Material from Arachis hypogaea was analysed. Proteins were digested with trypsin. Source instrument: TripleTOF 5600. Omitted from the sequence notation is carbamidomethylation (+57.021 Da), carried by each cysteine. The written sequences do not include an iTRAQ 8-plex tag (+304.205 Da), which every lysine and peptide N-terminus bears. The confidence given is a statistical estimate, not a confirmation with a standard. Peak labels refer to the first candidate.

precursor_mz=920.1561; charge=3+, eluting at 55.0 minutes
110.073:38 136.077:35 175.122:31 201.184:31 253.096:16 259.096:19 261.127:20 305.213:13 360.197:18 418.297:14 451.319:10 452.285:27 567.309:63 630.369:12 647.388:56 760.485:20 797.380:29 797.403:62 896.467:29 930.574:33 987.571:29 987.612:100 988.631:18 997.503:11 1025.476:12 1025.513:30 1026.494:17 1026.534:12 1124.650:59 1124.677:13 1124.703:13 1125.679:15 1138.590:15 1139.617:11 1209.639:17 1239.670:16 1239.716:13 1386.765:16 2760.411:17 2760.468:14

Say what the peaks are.
- immonium H, 110.073
- immonium Y, 136.077
- y1, 175.122
- int. DH, 253.096
- cleaved tag, 305.213
- b1, 452.285
- b2, 567.309
- y5-NH3, 630.369
- y5, 647.388
- y6, 760.485
- b4, 797.403
- b5, 896.467
- y8, 930.574
- y9, 987.612
- b6, 1025.513
- y10, 1124.650
- b7, 1138.590
- b8, 1209.639
- y11, 1239.670
- y12, 1386.765

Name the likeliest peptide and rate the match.
FDTEVELAYFDHGGILPYVIR
Estimated probability: 0.99

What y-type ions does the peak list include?
y1, y5, y6, y8, y9, y10, y11 and y12.